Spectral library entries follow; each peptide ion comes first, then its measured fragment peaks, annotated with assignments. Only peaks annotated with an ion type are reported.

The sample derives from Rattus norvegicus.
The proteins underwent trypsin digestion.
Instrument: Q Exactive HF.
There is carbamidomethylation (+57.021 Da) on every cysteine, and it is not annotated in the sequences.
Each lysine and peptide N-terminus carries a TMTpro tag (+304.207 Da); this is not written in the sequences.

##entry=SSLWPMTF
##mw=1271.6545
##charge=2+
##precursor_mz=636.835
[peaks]
(1006.535,2.6) = b6
(779.444,41.0) = b4 13C
(778.441,40.4) = b4
(750.446,37.7) = a4
(592.362,100.0) = b3
(574.351,12.2) = b3-H2O
(564.367,28.3) = a3
(495.227,7.0) = y4
(479.278,32.8) = b2
(477.216,8.7) = y4-H2O
(461.268,5.8) = b2-H2O
(451.283,3.0) = a2
(398.174,2.3) = y3
(392.246,8.2) = b1
(380.164,8.5) = y3-H2O
(330.148,16.9) = int(PMT)
(312.137,4.8) = int(PMT-H2O)
(305.214,2.7) = cleaved tag
(267.134,25.4) = y2
(249.123,5.6) = y2-H2O
(233.095,7.2) = int(MT)
(229.100,22.8) = int(PM)
(201.105,25.8) = int(PM-CO)
(166.086,14.0) = y1
(159.092,27.9) = immonium W
(120.081,7.0) = immonium F
//
Reliability: 0.99